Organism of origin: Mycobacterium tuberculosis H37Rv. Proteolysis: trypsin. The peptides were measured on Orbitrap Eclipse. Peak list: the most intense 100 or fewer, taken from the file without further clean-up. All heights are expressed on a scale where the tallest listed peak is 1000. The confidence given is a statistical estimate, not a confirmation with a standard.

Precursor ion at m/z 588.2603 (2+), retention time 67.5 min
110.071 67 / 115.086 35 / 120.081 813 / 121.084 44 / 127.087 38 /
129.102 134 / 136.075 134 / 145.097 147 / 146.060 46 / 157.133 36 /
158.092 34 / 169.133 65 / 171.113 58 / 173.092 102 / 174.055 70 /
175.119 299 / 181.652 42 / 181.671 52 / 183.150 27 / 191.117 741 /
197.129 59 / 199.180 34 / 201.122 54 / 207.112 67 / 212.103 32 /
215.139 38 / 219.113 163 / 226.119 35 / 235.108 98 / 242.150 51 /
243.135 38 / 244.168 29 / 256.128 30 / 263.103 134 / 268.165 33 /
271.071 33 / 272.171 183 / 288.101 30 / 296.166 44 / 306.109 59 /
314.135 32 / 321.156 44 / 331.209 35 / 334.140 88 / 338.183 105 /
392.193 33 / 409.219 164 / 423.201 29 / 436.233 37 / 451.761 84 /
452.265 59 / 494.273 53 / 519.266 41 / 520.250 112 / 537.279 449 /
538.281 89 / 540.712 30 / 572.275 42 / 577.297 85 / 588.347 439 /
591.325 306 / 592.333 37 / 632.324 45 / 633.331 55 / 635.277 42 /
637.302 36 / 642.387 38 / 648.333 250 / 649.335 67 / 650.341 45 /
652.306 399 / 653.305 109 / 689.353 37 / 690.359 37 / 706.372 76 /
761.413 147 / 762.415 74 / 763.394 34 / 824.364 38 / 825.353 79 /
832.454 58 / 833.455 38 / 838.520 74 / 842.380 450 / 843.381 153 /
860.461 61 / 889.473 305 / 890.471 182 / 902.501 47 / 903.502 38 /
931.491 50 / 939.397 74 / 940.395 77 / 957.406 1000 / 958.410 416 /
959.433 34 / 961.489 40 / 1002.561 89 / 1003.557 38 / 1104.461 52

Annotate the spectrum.
y1 = 175.12; y2 = 338.18; y3 = 409.22; y4 = 537.28; y5 = 652.31; y6 = 842.38; y7 = 957.41; b2 = 219.11; b3 = 334.14; y1-NH3 = 158.09; y2-NH3 = 321.16; y3-NH3 = 392.19; y4-H2O = 519.27; y4-NH3 = 520.25; y5-NH3 = 635.28; y6-H2O = 824.36; y6-NH3 = 825.35; y7-H2O = 939.40; a2 = 191.12; AY-CO internal = 207.11; AY internal = 235.11; FD internal = 263.10; DW(+3.99) internal = 306.11; immonium F = 120.08; immonium Y = 136.08; immonium F+i = 121.08; y4+i = 538.28; y5+i = 653.31; y6+i = 843.38; y7-H2O+i = 940.40; y7+i = 958.41

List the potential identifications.
AFDW(+3.99)DQAYR (prob. 90%)

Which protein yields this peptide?
Immunogenic protein MPT64 (mpt64, P9WIN9), residues 131 to 139.

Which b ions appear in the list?
b2 and b3.

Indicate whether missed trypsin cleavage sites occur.
There are none.